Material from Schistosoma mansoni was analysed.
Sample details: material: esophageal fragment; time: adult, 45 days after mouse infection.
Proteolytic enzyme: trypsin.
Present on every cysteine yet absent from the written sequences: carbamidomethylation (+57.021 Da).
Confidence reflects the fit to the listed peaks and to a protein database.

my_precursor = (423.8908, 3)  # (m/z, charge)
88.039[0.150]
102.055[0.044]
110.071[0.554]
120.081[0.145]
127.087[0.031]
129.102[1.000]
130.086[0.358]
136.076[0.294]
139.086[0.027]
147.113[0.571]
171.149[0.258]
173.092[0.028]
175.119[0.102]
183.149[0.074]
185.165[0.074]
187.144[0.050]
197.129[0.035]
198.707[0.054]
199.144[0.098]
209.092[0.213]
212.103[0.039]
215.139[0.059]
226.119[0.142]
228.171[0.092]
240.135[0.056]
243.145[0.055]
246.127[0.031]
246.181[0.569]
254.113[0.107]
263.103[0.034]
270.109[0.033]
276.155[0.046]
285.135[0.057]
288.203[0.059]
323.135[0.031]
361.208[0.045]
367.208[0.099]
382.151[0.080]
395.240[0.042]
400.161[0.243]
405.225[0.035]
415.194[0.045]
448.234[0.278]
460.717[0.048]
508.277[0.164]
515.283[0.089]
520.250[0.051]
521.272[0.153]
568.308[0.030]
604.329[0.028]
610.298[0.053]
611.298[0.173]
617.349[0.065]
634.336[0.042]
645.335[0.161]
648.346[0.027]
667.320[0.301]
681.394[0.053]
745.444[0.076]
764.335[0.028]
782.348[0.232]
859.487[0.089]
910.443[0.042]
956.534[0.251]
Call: NKDGPLHFDVK
Confidence: almost certain
Modifications: none; Calculated mass: 1268.6513 Da; Matched intensity: 55%; Cleavages seen: 7 of 10; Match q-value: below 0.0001; Precursor neutral mass: 1268.651 Da; Order not shown by the fragments: N1-K2, D3-G4, P5-L6
Fragment ions: 88.039 [imm(D)]; 110.071 [imm(H)]; 120.081 [imm(F)]; 129.102 [y1-H2O+]; 130.086 [y1-NH3+]; 147.113 [y1+]; 226.119 [b2-NH3+]; 228.171 [y2-H2O+]; 243.145 [b2+]; 246.127 [y4-NH3++]; 246.181 [y2+]; 270.109 [DGP internal]; 361.208 [y3+]; 400.161 [HFD internal]; 405.225 [GPLH internal]; 415.194 [b4+]; 448.234 [y8-NH3++]; 508.277 [y4+]; 610.298 [PLHFD internal]; 645.335 [y5+]